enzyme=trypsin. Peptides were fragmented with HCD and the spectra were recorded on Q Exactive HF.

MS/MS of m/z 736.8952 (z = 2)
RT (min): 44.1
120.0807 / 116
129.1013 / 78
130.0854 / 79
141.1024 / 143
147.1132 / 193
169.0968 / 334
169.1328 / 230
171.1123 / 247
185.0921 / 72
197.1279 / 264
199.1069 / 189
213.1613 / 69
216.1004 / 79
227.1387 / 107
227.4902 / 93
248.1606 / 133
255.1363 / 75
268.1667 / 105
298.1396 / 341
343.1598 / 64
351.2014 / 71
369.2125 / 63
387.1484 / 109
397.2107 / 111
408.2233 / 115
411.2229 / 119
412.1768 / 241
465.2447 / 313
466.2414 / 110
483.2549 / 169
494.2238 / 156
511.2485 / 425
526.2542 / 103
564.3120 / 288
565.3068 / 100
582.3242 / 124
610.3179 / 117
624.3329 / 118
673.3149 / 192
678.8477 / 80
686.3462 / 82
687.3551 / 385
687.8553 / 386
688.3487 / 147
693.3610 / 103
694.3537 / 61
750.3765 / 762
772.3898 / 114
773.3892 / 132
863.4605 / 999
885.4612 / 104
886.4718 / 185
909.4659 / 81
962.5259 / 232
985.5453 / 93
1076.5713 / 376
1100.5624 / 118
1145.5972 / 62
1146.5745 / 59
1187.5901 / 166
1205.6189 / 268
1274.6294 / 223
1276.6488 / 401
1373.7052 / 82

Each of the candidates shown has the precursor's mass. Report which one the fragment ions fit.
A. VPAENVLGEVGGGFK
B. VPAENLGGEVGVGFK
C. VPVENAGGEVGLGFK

The peptide is VPAENVLGEVGGGFK (A).

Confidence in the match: secure, 99%
Peak annotations:
863.4605,y9
750.3765,y8
511.2485,b5
1276.6488,y13
687.8553,y14++ iso1
687.3551,y14++
1076.5713,y11
298.1396,int PAE
169.0968,int PA
465.2447,y5
564.3120,y6
1205.6189,y12
197.1279,b2
171.1123,int LG
962.5259,y10
169.1328,a2
147.1132,y1
483.2549,a5
494.2238,b5-NH3
141.1024,int PA-CO
582.3242,a6
624.3329,int PAENVL
610.3179,b6
120.0807,Imm-F
408.2233,y4
397.2107,b4
268.1667,b3
693.3610,y7
1373.7052,y14
909.4659,b9
678.8477,y14-NH3++
130.0854,y1-NH3
129.1013,y1-H2O
351.2014,y3
213.1613,int VL
343.1598,int ENV
369.2125,a4